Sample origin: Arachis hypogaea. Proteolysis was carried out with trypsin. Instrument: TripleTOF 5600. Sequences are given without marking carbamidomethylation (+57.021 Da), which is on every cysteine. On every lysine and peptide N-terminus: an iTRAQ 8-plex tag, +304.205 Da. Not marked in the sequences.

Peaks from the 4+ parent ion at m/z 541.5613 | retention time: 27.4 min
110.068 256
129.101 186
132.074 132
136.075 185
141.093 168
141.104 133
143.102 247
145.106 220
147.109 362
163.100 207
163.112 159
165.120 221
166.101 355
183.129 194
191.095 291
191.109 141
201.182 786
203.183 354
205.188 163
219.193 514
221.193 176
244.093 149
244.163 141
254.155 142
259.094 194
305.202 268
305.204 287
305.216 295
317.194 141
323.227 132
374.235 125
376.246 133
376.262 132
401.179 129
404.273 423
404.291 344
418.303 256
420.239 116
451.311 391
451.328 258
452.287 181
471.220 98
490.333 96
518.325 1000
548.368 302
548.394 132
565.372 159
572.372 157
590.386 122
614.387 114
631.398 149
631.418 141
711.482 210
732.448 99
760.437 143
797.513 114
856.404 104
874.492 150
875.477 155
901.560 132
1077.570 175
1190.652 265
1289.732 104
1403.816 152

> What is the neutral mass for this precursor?
2162.216 Da, calculated as (m/z − 1.00728) × 4.

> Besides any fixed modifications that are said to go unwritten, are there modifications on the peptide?
The answer is no.

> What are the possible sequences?
VNLENVLEERDPK
Conf.: 99%
Competing matches: none

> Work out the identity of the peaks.
518.325: b2, 404.273: b1, 451.311: y1, 548.368: y2, 1190.652: y7, 1077.570: y6, 874.492: b5, 760.437: b4, 631.418: b3, 614.387: b3-NH3, 1289.732: y8, 732.448: a4, 490.333: a2

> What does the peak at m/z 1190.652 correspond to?
m/z 1190.652 = y7; the last 7 residues (LEERDPK), charge 1+.

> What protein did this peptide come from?
Uncharacterized protein (Ahy_A01g000950, A0A445ELN0), residues 56 to 68; number of other genes with the same peptide: 1.

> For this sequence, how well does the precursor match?
Computed m/z 541.5612, giving +0.2 ppm error.